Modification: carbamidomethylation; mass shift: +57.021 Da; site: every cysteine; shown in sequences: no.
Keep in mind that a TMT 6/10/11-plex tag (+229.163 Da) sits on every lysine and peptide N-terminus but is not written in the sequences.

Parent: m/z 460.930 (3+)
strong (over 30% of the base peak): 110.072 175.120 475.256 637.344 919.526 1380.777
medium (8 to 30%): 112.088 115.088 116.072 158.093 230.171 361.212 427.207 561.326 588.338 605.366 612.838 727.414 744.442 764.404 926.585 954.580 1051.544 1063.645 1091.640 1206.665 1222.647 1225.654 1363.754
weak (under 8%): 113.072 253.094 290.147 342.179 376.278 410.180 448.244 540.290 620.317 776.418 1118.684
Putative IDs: {"MNLRPLHDR": 0.95, "MNIRPLHDR": 0.05}
These differ only by I and L, which have the same mass.
Modified residues: only the fixed ones
Explained intensity: 74%
Bonds covered: 8 of 8
Stretches of unproven order: none
Identified fragments (best match):
immonium H 110.072
immonium R-NH3 112.088
y1-NH3 158.093
y1 175.120
intact tag 230.171
int(HD) 253.094
y2 290.147
b1 361.212
y3-NH3 410.180
y3 427.207
b2 475.256
y4 540.290
b3 588.338
y5-NH3 620.317
y5 637.344
b4-NH3 727.414
b4 744.442
y6-NH3 776.418
a6 926.585
b6 954.580
a7 1063.645
b7 1091.640
b8 1206.665
precursor 1380.777

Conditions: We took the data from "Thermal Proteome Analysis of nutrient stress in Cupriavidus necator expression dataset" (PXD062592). The sample under study is from Cupriavidus necator H16. Conditions of this sample: strain: H16; material: cells. Proteins were subjected to digestion with trypsin. Note that the instrument was Q Exactive. Peaks come from MaxQuant's processed lists, in which most multiply charged fragments are given as 1+.